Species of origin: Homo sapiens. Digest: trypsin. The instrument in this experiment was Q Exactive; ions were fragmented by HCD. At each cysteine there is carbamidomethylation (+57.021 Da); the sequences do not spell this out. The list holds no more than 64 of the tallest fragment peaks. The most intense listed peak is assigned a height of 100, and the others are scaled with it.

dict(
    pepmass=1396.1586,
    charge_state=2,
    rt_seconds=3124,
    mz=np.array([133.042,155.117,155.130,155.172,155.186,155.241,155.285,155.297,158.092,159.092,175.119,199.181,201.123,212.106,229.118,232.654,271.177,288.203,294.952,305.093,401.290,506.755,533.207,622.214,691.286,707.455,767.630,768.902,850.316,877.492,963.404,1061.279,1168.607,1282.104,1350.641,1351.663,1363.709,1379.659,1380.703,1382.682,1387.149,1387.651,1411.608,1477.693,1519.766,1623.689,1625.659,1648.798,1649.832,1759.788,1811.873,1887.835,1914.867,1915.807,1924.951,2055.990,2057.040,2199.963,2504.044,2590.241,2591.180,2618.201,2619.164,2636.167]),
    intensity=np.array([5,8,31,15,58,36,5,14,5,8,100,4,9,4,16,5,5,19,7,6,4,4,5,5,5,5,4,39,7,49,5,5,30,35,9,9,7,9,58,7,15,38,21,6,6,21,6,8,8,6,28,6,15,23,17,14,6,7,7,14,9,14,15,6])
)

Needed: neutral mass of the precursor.
2790.303 Da, obtained as 2 × (m/z − 1.00728).

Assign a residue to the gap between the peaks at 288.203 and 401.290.
The interval measures 113.087 and matches leucine or isoleucine (L/I), residue mass 113.084.

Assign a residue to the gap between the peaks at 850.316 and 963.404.
Observed 113.088, residue mass 113.084, matched to leucine or isoleucine (L/I).

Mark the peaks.
175.119 [y1 +R]; 288.203 [y2 +L]; 401.290 [y3 +L]; 877.492 [y7]; 1168.607 [y9 +YQ]; 1380.703 [y11 +PN[Deamidated]]; 768.902 [y12 2+ +R]; 1282.104 [y20 2+]; 229.118 [b2 +VE]; 533.207 [b5 +SGC]; 850.316 [b7 +WM]; 963.404 [b8 +L]; 1411.608 [b11 +YER]; 1623.689 [b13 +PN[Deamidated]]; 158.092 [y1-NH3]; 271.177 [y2-NH3]; 1519.766 [y12-NH3]; 1648.798 [y13-NH3]; 1811.873 [y14-NH3]; 1924.951 [y15-NH3]; 2055.990 [y16-NH3]; 201.123 [a2]; 1387.149 [precursor-H2O 2+]; 1387.651 [precursor-NH3 2+]; 305.093 [int SGC]; 133.042 [Imm-C(cam)]; 159.092 [Imm-W]

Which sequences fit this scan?
VESGCWMLYERPN[Deamidated]YQGQQYLLR - 0.98